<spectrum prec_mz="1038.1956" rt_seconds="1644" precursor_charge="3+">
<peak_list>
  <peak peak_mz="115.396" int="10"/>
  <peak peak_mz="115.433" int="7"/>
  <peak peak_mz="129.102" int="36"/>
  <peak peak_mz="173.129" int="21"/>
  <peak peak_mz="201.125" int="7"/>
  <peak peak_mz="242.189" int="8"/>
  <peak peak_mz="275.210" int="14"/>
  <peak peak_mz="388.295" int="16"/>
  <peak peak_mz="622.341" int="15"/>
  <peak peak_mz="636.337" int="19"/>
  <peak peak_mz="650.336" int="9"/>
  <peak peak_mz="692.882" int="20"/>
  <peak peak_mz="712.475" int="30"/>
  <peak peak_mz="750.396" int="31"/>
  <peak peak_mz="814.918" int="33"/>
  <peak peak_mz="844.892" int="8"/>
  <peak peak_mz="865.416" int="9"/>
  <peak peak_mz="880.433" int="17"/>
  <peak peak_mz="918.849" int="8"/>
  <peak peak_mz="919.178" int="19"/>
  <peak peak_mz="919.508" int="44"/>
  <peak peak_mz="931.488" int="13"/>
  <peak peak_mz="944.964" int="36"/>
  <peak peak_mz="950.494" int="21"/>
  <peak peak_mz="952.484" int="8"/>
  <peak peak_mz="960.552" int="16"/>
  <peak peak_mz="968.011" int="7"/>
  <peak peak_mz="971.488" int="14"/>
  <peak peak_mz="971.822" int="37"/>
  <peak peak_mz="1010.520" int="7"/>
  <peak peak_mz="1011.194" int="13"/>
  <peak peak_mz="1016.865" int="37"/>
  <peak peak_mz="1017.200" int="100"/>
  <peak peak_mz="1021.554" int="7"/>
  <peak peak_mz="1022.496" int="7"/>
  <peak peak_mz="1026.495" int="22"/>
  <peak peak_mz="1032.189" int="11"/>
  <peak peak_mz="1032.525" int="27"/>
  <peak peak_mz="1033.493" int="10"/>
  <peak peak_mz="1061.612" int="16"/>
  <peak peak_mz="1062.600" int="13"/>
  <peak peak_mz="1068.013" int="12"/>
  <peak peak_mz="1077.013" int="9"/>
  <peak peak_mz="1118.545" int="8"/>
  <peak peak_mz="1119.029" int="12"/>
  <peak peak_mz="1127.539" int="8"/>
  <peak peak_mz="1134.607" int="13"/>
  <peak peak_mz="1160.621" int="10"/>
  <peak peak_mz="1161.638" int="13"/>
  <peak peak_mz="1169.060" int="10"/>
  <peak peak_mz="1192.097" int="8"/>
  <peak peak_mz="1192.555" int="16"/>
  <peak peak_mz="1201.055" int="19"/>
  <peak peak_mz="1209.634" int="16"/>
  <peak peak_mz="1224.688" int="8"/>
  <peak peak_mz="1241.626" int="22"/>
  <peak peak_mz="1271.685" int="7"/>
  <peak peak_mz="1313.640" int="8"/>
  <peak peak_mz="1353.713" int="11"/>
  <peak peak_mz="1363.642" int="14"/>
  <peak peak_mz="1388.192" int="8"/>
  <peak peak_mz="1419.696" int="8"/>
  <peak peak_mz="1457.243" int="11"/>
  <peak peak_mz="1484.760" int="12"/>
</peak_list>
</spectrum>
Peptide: SLGPFEPHRLHLDEMEYTTM(+15.99)PQVLKK (very strong, 99%)
Modifications: oxidation on M20 | Chemical formula: C139H218N36O41S2 | Precursor mass error: +4.1 ppm | Share of listed intensity explained: 73% | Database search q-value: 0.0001 | Measured neutral mass: 3111.565 Da | Order not fixed by the main ion series: S1-L2, P4-E6, P7-H8, R9-L10, P21-Q22
Fragment assignments: 129.102 y1-H2O; 173.129 a2; 201.125 b2; 242.189 LK internal; 275.210 y2; 388.295 y3; 636.337 b11++; 692.882 b12++; 712.475 y6; 750.396 b13++; 814.918 b14++; 865.416 b8; 880.433 b15++; 944.964 b16++; 952.484 y23+++; 960.552 y8; 971.488 y24+++; 971.822 y24+++ isotope; 1016.865 parent-CH4SO+++; 1017.200 parent-CH4SO+++ isotope; 1026.495 b17++; 1032.189 parent-H2O+++; 1032.525 parent-NH3+++; 1061.612 y9; 1068.013 b18-H2O++; 1077.013 b18++; 1118.545 b19-H2O++; 1119.029 b19-NH3++; 1127.539 b19++; 1134.607 b10; 1192.555 b20-NH3++; 1201.055 b20++; 1209.634 y20-CH4SO++; 1224.688 y10; 1241.626 y20++; 1271.685 b11; 1313.640 b22++; 1353.713 y11; 1419.696 b24++; 1484.760 y12

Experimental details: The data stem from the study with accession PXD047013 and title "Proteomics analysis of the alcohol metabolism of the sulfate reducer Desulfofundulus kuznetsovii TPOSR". Sample from Desulfofundulus sp. TPOSR. Sample conditions: strain: TPOSR (DSM 110707); genome: GCF_011393055.1; material: cells; treatment: lactate (20 mM) as electron donor; time: mid-exponential phase. Enzyme: trypsin. Spectra were acquired by HCD fragmentation; the instrument was Orbitrap Exploris 480.